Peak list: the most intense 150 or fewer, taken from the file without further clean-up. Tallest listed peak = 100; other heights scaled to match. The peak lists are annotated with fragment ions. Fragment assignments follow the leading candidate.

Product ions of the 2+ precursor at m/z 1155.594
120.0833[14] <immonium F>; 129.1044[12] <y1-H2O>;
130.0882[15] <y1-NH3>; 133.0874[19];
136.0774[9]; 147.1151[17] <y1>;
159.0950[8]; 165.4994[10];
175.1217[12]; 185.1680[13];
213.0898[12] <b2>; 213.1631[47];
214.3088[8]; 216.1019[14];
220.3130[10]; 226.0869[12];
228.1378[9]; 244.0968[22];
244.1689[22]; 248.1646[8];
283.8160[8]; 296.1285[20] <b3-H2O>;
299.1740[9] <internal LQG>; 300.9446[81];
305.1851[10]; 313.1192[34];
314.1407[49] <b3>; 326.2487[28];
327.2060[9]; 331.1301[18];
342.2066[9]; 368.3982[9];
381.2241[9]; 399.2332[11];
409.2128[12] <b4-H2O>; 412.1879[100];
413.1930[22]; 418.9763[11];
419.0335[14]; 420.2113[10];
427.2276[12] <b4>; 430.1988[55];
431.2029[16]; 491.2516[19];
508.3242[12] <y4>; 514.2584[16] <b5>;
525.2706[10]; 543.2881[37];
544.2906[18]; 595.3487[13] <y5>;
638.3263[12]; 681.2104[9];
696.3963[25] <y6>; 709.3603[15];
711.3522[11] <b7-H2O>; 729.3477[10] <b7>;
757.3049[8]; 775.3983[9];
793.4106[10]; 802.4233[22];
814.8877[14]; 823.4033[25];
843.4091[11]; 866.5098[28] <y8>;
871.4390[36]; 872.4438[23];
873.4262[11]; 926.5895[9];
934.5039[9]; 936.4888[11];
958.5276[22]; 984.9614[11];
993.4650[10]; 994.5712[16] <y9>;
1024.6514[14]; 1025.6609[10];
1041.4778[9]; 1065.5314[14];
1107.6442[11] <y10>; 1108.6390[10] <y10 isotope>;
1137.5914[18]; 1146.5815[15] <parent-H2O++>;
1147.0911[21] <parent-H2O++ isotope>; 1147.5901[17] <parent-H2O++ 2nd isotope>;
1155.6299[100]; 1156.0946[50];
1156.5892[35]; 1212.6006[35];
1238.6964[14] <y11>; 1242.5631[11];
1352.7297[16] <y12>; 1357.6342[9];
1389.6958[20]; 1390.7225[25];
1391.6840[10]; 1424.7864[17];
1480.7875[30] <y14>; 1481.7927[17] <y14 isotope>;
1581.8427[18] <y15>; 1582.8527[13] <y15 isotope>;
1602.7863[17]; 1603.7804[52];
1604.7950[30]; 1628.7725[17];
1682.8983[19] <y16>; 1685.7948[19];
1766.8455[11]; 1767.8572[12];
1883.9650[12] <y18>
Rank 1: PDTISNTTGANMLQGITSTFLK
Estimated probability: 90%
Modifications: none | Matched intensity: 25% | Bond coverage: 16 of 21 | Protein: Lipid II isoglutaminyl synthase (glutamine-hydrolyzing) subunit MurT (murT, A0A1D2LSK5) | Position in protein: 76-97 | Neutral mass: 2309.173 Da

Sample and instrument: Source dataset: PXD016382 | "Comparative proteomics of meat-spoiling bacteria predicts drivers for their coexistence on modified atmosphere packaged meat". Sample conditions: material: bacterial cells; medium: meat simulation medium; time: exponential growth phase. The protease used was trypsin. Acquisition details: instrument Q Exactive HF-X, fragmentation HCD.